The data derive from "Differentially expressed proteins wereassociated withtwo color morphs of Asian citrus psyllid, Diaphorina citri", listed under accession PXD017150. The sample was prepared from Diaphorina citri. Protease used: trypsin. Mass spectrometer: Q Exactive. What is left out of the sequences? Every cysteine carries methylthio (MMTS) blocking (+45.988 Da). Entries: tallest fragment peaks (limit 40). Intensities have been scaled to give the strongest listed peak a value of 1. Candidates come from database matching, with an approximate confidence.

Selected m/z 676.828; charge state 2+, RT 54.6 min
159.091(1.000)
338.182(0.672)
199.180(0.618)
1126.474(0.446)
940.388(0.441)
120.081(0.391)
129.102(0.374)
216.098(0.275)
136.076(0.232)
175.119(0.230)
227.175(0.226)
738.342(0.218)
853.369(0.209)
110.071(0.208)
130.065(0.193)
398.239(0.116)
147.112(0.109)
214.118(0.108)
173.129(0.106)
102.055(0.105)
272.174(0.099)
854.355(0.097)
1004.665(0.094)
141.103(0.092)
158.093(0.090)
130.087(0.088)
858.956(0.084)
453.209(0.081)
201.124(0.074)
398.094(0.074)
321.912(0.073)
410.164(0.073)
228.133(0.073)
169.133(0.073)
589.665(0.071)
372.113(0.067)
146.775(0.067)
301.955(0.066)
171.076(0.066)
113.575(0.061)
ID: ILWSDGLDDYR (confidence 99%)
Modified residues: none
Formula: C61H89N15O20
Calculated monoisotopic mass: 1351.6408 Da
Matched intensity: 51%
Backbone bonds with an ion: 6 of 10
Ion assignments: imm Y 136.076, y1-NH3 158.093, imm W 159.091, y1 175.119, a2 199.180, b2 227.175, y2 338.182, y3 453.209, y6 738.342, y7 853.369, y9 1126.474